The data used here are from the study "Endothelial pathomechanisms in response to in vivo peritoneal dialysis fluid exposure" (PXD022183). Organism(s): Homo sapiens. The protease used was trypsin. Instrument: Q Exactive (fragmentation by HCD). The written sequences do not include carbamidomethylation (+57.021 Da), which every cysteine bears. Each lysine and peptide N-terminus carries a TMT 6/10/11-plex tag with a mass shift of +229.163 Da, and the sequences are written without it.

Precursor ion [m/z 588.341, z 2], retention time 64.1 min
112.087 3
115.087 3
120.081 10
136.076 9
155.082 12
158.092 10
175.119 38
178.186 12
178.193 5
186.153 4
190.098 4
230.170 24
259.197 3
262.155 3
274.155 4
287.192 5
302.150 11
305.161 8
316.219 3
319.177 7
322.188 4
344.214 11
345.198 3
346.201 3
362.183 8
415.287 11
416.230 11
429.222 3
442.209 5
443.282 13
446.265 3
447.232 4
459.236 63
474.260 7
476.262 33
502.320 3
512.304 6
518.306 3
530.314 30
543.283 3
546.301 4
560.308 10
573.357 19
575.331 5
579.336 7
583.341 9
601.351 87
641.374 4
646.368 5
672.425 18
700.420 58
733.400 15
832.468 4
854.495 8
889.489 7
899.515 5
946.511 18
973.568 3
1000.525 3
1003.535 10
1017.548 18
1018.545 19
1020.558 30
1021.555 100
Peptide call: GGVSAVPGFR
Probability correct: 99%
Formula: C50[13C]4H87N14[15N]O14; Explained intensity: 63%; Bonds covered: 8 of 9; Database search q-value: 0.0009; Source protein: Collagen alpha-2(IV) chain (COL4A2, P08572); Residues: 1443-1452; Taxon: Homo sapiens; Neutral mass: 1174.667 Da; Order taken from the database: P7-G8
Identified fragments: Imm-R-NH3 (112.09); Imm-F (120.08); int. PG (155.08); y1-NH3 (158.09); y1 (175.12); whole tag (230.17); a1 (259.20); b1 (287.19); int. PGF (302.15); y2-NH3 (305.16); a2 (316.22); y2 (322.19); b2 (344.21); y3-NH3 (362.18); a3 (415.29); b3 (443.28); y4-NH3 (459.24); y4 (476.26); a4 (502.32); b4-H2O (512.30); b4 (530.31); a5 (573.36); y5 (575.33); p-H2O 2+ (579.34); b5-H2O (583.34); b5 (601.35); y6 (646.37); a6 (672.43); b6 (700.42); y7 (733.40); y8 (832.47); b8 (854.50); y9 (889.49)